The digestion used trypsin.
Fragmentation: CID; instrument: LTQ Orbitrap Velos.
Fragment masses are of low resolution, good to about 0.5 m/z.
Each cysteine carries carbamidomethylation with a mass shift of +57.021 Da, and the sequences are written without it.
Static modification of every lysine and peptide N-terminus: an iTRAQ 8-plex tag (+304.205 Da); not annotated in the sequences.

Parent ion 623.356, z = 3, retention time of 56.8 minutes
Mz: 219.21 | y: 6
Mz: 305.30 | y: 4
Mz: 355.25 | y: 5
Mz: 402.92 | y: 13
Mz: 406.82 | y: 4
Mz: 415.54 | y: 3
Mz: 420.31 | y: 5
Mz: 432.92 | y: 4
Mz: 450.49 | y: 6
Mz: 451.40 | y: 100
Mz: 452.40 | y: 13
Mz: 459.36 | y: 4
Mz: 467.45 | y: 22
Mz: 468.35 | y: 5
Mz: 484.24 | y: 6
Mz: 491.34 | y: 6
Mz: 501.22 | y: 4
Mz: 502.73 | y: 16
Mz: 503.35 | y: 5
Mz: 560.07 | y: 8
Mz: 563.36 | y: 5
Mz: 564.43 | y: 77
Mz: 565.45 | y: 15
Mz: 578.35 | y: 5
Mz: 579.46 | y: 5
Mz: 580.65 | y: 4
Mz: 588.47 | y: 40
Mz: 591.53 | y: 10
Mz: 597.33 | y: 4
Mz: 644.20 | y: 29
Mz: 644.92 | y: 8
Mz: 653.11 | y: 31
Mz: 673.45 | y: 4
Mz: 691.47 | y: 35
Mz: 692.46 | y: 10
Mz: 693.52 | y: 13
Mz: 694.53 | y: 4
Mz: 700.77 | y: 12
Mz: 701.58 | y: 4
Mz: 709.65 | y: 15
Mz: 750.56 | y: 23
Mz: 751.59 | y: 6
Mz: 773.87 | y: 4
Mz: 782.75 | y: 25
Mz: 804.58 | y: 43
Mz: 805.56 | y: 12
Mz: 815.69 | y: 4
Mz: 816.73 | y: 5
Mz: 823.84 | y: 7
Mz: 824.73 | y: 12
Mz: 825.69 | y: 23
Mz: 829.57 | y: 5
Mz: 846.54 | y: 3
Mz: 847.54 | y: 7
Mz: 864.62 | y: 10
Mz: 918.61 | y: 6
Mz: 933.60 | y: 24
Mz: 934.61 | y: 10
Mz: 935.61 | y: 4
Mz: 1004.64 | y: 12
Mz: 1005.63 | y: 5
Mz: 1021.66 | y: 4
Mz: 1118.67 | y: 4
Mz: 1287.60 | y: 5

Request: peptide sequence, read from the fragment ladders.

Taking the precursor at m/z 623.356 with its charge of 3+, we get a neutral mass of 1867.046 Da.

For the y series, read from the C-terminus and start from water plus a proton (19.018):
y1 451.40: +432.38 = K(+304.21)
y2 564.43: +113.03 = L/I
y3 693.52: +129.09 = E
y4 750.56: +57.04 = G
y5 864.62: +114.06 = N
The whole peptide (MH+) lies 1003.43 above the last y ion, matching an unread stretch

b ions in order from the N-terminus, measured from a proton (1.007):
b1 420.31: +419.30 = D with the terminal +304.21
b2 491.34: +71.03 = A
b3 578.35: +87.01 = S
b4 691.47: +113.12 = L/I
b5 804.58: +113.11 = L/I
b6 933.60: +129.02 = E
b7 1004.64: +71.04 = A
b8 1118.67: +114.03 = N

DASLIEANGELK matches; calculated mass 1867.051 Da. Note that the steps do not separate L from I.

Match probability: 99%
Peaks accounted for: 402.92 b5^2, 420.31 b1, 432.92 y5^2, 451.40 y1, 452.40 y1+i, 467.45 b6^2, 491.34 b2, 502.73 b7^2, 560.07 b8^2, 564.43 y2, 565.45 y2+i, 578.35 b3, 588.47 b9^2, 644.20 b10-18^2, 653.11 b10^2, 673.45 b4-18, 691.47 b4, 692.46 b4+i, 693.52 y3, 694.53 y3+i, 709.65 b11^2, 750.56 y4, 751.59 y4+i, 804.58 b5, 805.56 b5+i, 846.54 y5-18, 847.54 y5-17, 864.62 y5, 918.61 y6-17, 933.60 b6, 934.61 b6+i, 1004.64 b7, 1005.63 b7+i, 1118.67 b8